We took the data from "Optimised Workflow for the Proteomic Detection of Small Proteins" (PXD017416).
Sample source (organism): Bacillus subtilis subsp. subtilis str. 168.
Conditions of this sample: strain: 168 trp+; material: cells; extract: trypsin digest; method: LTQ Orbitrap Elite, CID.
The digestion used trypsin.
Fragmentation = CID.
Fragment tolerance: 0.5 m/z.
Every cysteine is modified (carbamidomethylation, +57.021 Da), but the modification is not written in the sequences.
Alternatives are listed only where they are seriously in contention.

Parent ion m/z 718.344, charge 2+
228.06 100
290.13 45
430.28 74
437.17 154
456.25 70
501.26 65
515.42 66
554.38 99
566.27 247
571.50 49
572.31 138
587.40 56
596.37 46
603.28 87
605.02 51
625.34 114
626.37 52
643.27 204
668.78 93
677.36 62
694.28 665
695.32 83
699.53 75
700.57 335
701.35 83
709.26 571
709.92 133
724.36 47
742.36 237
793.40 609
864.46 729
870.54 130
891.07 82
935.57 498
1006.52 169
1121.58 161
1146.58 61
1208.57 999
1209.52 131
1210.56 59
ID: VQSDAAAVQEFDR
Estimated confidence: secure, 99%
Modified residues: none
Matched intensity: 85%
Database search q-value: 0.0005
From protein: Small ribosomal subunit protein bS6 (rpsF, P21468)
Protein positions: 65-77
Taxon: Bacillus subtilis
Measured neutral mass: 1434.673 Da
Peptide ends: one end was not made by the enzyme
Fragment annotation: 290.13 (y2) | 437.17 (y3) | 566.27 (y4) | 694.28 (y5) | 793.40 (y6) | 864.46 (y7) | 935.57 (y8) | 1006.52 (y9) | 1121.58 (y10) | 1208.57 (y11) | 605.02 (y11++) | 668.78 (y12++) | 228.06 (b2) | 430.28 (b4) | 501.26 (b5) | 572.31 (b6) | 643.27 (b7) | 742.36 (b8) | 870.54 (b9) | 1146.58 (b11) | 677.36 (y5-NH3) | 554.38 (b6-H2O) | 625.34 (b7-H2O) | 724.36 (b8-H2O) | 709.26 (precursor-H2O++) | 695.32 (y5 isotope) | 1209.52 (y11 isotope)